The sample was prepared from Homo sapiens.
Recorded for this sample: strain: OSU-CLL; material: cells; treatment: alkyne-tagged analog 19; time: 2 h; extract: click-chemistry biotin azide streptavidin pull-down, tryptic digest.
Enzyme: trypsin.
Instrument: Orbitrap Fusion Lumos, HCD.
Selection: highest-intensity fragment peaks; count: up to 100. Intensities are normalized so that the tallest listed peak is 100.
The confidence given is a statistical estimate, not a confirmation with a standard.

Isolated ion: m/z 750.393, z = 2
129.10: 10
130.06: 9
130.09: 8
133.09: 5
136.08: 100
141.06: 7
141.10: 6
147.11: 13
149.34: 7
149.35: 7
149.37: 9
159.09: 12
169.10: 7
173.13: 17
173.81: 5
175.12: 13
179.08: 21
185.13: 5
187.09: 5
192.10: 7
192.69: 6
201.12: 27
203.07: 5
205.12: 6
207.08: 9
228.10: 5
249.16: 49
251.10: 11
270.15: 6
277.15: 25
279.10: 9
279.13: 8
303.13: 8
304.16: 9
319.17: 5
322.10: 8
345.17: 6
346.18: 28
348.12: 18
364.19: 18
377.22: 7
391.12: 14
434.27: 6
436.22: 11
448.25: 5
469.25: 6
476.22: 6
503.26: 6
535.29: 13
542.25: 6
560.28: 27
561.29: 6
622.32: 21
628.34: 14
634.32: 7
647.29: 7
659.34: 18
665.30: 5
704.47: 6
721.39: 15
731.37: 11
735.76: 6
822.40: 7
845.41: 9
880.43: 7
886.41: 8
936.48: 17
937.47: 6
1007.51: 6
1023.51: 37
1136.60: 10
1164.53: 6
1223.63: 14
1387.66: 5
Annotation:
y1 +K 147.11
y3 +VM 377.22
y4 +A 448.25
y5 +S 535.29
y6 +S 622.32
y7 +V 721.39
y9 +SQ 936.48
y10 +S 1023.51
y11 +I 1136.60
y12 +S 1223.63
b2 +LY 277.15
b3 +S 364.19
y1-18 129.10
y1-17 130.09
y10-18^2 503.26
b3-18 346.18
a2 249.16
int SI-28 173.13
int SI 201.12
int YS 251.10
int SSQ 303.13
int VSSA 345.17
Y immonium 136.08
Possible sequences:
1. LYSISSQVSSAVMK (confidence 99%)
Calculated monoisotopic mass: 1498.7701 Da | Backbone bonds with an ion: 10 of 13 | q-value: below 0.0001 | From protein: Pro-interleukin-16 (IL16, Q14005) | Protein positions: 987-1000 | Taxon: Homo sapiens | Precursor neutral mass: 1498.771 Da | Residues the ladder does not order: L1-Y2, S6-Q7, V12-M13